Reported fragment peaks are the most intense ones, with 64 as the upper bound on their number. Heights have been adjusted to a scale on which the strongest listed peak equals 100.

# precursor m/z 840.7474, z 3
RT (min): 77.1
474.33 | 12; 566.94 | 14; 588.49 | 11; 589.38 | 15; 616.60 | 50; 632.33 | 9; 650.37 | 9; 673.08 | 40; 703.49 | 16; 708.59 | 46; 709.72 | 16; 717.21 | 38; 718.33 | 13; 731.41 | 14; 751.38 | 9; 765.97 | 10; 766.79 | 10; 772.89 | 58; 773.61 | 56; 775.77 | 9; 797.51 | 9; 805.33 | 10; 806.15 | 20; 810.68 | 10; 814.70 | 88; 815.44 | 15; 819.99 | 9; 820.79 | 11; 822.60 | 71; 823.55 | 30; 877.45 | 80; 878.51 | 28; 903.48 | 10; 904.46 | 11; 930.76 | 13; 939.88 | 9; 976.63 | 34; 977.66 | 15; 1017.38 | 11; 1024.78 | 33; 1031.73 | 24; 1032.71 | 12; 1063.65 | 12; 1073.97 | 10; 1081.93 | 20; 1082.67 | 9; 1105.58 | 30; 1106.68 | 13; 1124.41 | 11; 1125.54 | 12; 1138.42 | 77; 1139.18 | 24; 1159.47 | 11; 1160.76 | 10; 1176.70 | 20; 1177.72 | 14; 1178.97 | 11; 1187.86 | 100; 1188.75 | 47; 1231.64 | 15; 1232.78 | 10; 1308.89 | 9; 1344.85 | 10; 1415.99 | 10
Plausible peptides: {"[Delta:H(2)C(2)]-MDFKQEVLDVLAEVC[Carbamidomethyl]QDDIVK": "40%"}
Observed mass: 2519.220 Da
Labelled peaks: 474.33 = y4, 566.94 = b9²⁺, 589.38 = y5, 616.60 = b10²⁺, 673.08 = b11²⁺, 708.59 = b12²⁺, 717.21 = y6, 718.33 = y6 iso1, 772.89 = b13²⁺, 805.33 = b6, 822.60 = b14²⁺, 877.45 = y7, 878.51 = y7 iso1, 904.46 = b7, 976.63 = y8, 977.66 = y8 iso1, 1017.38 = b8, 1081.93 = b18²⁺, 1105.58 = y9, 1106.68 = y9 iso1, 1138.42 = b19²⁺, 1176.70 = y10, 1177.72 = y10 iso1, 1187.86 = b20²⁺, 1231.64 = b10, 1232.78 = b10 iso1, 1344.85 = b11

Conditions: Sample from Bacillus subtilis subsp. subtilis str. 168. The sample: strain: 168 trp+; material: cells (intracellular proteins); extract: Lys-C digest; method: LTQ Orbitrap Elite, CID. The data were collected using CID fragmentation. The fragment scans are low resolution (about ±0.5 m/z).